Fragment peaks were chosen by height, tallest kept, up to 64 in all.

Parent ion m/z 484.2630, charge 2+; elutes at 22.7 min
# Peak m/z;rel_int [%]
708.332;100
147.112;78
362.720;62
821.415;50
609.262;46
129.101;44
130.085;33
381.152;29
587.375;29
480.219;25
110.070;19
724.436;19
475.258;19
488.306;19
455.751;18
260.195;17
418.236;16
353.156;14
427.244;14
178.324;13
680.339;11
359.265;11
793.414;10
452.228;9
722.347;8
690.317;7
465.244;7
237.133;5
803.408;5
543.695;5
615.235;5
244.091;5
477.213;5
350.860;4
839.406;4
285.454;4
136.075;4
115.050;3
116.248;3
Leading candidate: GGEHVEVIK (prob. 99%)
Modifications: none | Elemental formula: C42H70N12O14 | Mass error: -2.1 ppm | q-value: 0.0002
Matched peaks:
110.070  imm H
115.050  b2
129.101  y1-H2O
130.085  y1-NH3
147.112  y1
237.133  int(HV)
244.091  b3
260.195  y2
353.156  a4
359.265  y3
362.720  y6++
381.152  b4
418.236  y7-H2O++
427.244  y7++
452.228  a5
455.751  y8++
465.244  int(HVEV)
475.258  p-H2O++
480.219  b5
488.306  y4
587.375  y5
609.262  b6
680.339  a7
690.317  b7-H2O
708.332  b7
724.436  y6
793.414  a8
803.408  b8-H2O
821.415  b8

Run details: The study covers Yarrowia lipolytica and Rhodotorula toruloides. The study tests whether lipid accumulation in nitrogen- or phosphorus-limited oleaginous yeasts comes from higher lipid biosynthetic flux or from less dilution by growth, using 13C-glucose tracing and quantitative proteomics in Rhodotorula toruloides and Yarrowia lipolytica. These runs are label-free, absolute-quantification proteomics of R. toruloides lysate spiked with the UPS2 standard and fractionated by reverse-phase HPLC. The sample: strain: IFO0880; material: cells; method: label-free data-dependent acquisition, Orbitrap Fusion Lumos. Peptides were produced with trypsin as the protease. Fragmentation was done with HCD.